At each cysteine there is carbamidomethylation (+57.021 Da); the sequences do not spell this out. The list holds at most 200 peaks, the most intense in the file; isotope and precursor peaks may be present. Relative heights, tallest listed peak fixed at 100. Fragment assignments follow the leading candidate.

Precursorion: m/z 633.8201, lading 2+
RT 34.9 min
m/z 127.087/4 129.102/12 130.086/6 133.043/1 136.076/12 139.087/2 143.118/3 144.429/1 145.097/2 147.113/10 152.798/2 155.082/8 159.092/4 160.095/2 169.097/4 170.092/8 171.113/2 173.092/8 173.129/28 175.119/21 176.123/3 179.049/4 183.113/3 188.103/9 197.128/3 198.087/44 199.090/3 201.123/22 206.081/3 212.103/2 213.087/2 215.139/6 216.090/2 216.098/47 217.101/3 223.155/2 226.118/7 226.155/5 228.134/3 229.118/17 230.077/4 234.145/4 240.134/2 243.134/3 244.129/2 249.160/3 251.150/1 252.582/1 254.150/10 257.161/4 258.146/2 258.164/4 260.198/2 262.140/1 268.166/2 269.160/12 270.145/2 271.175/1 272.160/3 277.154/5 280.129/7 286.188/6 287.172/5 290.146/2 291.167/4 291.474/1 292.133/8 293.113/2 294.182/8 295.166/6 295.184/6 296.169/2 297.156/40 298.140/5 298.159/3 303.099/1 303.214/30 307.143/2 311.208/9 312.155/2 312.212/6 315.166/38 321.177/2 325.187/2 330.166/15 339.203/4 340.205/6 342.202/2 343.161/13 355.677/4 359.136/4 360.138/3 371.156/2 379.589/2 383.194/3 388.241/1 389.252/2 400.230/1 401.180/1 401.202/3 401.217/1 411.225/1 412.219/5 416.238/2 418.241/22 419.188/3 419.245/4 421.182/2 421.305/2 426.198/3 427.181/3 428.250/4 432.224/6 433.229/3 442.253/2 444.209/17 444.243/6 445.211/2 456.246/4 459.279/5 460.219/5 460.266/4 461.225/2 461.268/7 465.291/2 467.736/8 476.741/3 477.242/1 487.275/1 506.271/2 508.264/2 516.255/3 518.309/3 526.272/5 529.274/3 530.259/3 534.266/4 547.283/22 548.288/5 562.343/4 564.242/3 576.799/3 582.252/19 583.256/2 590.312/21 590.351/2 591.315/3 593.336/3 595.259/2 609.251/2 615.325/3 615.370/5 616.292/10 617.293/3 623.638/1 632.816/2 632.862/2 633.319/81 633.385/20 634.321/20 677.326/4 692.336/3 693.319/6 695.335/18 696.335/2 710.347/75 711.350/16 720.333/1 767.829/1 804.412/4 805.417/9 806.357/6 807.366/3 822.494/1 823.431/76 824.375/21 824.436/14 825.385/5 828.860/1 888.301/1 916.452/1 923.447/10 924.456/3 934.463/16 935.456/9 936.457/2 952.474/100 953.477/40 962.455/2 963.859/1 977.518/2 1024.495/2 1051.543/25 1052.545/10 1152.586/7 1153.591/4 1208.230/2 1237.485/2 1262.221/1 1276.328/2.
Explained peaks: y1 (147.113) | y2 (303.214) | y3 (418.241) | y4 (547.283) | y5 (710.347) | y5²⁺ (355.677) | y6 (823.431) | y6²⁺ (412.219) | y7 (952.474) | y7²⁺ (476.741) | y8 (1051.543) | y8²⁺ (526.272) | y9 (1152.586) | y9²⁺ (576.799) | b2 (216.098) | b3 (315.166) | b4 (444.209) | y1-H2O (129.102) | y1-NH3 (130.086) | y2-NH3 (286.188) | y3-H2O (400.230) | y3-NH3 (401.217) | y4-H2O (529.274) | y4-NH3 (530.259) | y5-H2O (692.336) | y5-NH3 (693.319) | y6-H2O (805.417) | y7-H2O (934.463) | y7-H2O²⁺ (467.736) | b2-H2O (198.087) | b3-H2O (297.156) | b4-H2O (426.198) | a2 (188.103) | a3 (287.172) | int TV-CO (173.129) | int TV-H2O (183.113) | int TV (201.123) | int EL-CO (215.139) | int VE (229.118) | int EL (243.134) | int LY-CO (249.160) | int LY (277.154) | int YE (293.113) | int TVE-H2O (312.155) | int TVE (330.166) | int VEL (342.202) | int EDR (401.180) | int YEDR (564.242) | imm(Y) (136.076) | b2-H2O isotope (199.090) | b2 isotope (217.101) | b3-H2O isotope (298.159) | y3 isotope (419.245) | b4 isotope (445.211) | y7²⁺ isotope (477.242) | y4 isotope (548.288) | y5 isotope (711.350) | y6 isotope (824.436) | y7 isotope (953.477) | y8 isotope (1052.545) | y9 isotope (1153.591)
Best candidate: [+43.0058]-ATVELYEDRK [0.99]
PTMs: carbamylation on the N-terminus
Elemental formula: C54H87N15O20
Monoisotopic mass: 1265.6252 Da
Precursor error: +0.4 ppm
Bond coverage: 9 of 9
Species: Homo sapiens
Precursor neutral mass: 1265.626 Da

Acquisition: Species: Homo sapiens. Sample details: clinical group: histologically normal; time: adult; material: CD4+ T cells; extract: basic reversed-phase peptide fractionation; method: basic reversed-phase fractionation, LTQ Orbitrap Elite; fraction: 11. Peptides were generated by digestion with trypsin. Fragmented by HCD.